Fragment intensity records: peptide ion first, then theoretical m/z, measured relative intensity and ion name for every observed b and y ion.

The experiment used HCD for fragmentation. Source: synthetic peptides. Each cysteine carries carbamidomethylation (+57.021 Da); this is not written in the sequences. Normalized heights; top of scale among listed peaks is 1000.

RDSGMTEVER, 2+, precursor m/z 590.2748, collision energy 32
175.119: 1000 y1; 272.135: 170 b2; 304.162: 40 y2; 389.163: 50 b7^2; 403.230: 270 y3;
532.273: 60 y4; 547.229: 80 b5; 633.320: 100 y5; 648.277: 90 b6; 777.320: 610 b7;
821.382: 130 y7; 876.388: 250 b8; 908.414: 340 y8; 1005.431: 550 b9; 1023.441: 300 y9

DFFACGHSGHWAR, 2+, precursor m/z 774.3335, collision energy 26
175.119: 190 y1; 246.156: 150 y2; 263.103: 380 b2; 410.171: 450 b3; 425.707: 40 y7^2;
432.235: 230 y3; 454.218: 80 y8^2; 481.208: 230 b4; 534.233: 360 y9^2; 569.294: 110 y4;
569.752: 570 y10^2; 626.316: 350 y5; 641.239: 40 b5; 643.286: 1000 y11^2; 687.278: 30 b12^2;
698.260: 40 b6; 713.348: 610 y6; 716.820: 680 y12^2; 835.319: 250 b7; 850.407: 320 y7;
907.428: 720 y8; 922.351: 130 b8; 979.373: 60 b9; 1067.459: 590 y9; 1116.432: 150 b10;
1138.496: 520 y10; 1285.564: 130 y11; 1302.511: 110 b11; 1373.548: 180 b12

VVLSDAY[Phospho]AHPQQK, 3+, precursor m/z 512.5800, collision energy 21
199.144: 190 b2; 312.228: 20 b3; 500.283: 30 y4; 511.726: 20 y8^2; 569.240: 60 y9^2;
612.756: 270 y10^2; 669.298: 1000 y11^2; 718.832: 90 y12^2

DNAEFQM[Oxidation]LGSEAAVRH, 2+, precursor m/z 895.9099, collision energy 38
156.077: 280 y1; 230.077: 1000 b2; 301.114: 520 b3; 312.178: 200 y2; 411.246: 90 y3;
430.157: 230 b4; 482.283: 130 y4; 553.320: 280 y5; 577.225: 50 b5; 682.363: 140 y6;
705.284: 20 b6; 769.395: 150 y7; 781.375: 10 y14^2; 826.417: 680 y8; 939.501: 420 y9;
1086.536: 100 y10; 1214.595: 50 y11; 1361.663: 40 y12

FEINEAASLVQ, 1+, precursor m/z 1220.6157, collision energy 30
147.076: 450 y1; 246.145: 740 y2; 277.118: 870 b2; 390.202: 480 b3; 504.245: 320 b4;
633.288: 1000 b5; 704.325: 710 b6; 775.362: 480 b7; 862.394: 910 b8; 975.478: 280 b9

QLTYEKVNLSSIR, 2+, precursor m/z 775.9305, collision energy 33
175.119: 458 y1; 242.150: 354 b2; 288.203: 42 y2; 343.198: 167 b3; 375.235: 104 y3;
458.782: 146 y8^2; 462.267: 271 y4; 523.304: 42 y9^2; 575.351: 125 y5; 604.835: 125 y10^2;
655.359: 312 y11^2; 689.394: 875 y6; 711.901: 104 y12^2; 788.462: 1000 y7; 916.557: 958 y8;
1045.600: 667 y9; 1208.663: 500 y10; 1309.711: 812 y11

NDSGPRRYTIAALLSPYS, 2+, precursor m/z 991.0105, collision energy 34
230.077: 20 b2; 269.113: 80 y2; 366.166: 290 y3; 453.198: 100 y4; 616.313: 30 b11^2;
627.284: 20 b6; 651.831: 100 b12^2; 708.373: 140 b13^2; 764.915: 120 b14^2; 783.386: 10 b7;
804.449: 20 y14^2; 808.431: 170 b15^2; 832.960: 70 y15^2; 856.958: 20 b16^2; 876.476: 1000 y16^2;
933.989: 20 y17^2; 938.489: 60 b17^2; 1354.737: 20 y12

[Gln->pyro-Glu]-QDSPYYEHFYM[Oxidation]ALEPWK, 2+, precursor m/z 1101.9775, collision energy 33
147.113: 120 y1; 333.192: 290 y2; 411.151: 210 b4; 430.245: 1000 y3; 559.287: 90 y4;
574.214: 230 b5; 669.321: 30 y10^2; 672.372: 40 y5; 730.777: 40 b11^2; 737.278: 60 b6;
743.409: 50 y6; 815.374: 20 y12^2; 866.320: 30 b7; 890.444: 20 y7; 945.432: 20 y14^2;
988.948: 20 y15^2; 1003.379: 190 b8; 1053.507: 40 y8; 1150.448: 140 b9; 1200.576: 50 y9;
1313.511: 100 b10; 1337.635: 40 y10; 1460.546: 60 b11; 1466.677: 20 y11; 1531.583: 60 b12;
1629.741: 10 y12; 1644.667: 30 b13; 1773.710: 60 b14

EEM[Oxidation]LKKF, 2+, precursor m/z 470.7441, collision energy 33
166.086: 1000 y1; 259.092: 181 b2; 294.181: 722 y2; 341.701: 181 y5^2; 388.205: 319 b6^2;
406.128: 181 b3; 406.223: 111 y6^2; 422.276: 403 y3; 535.360: 236 y4; 682.396: 278 y5;
775.402: 278 b6; 811.438: 83 y6

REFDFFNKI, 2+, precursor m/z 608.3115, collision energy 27
132.102: 40 y1; 260.197: 320 y2; 374.240: 120 y3; 433.219: 40 b3; 542.764: 40 b8^2;
548.246: 520 b4; 668.377: 160 y5; 695.315: 640 b5; 842.383: 1000 b6; 956.426: 1000 b7;
1084.521: 120 b8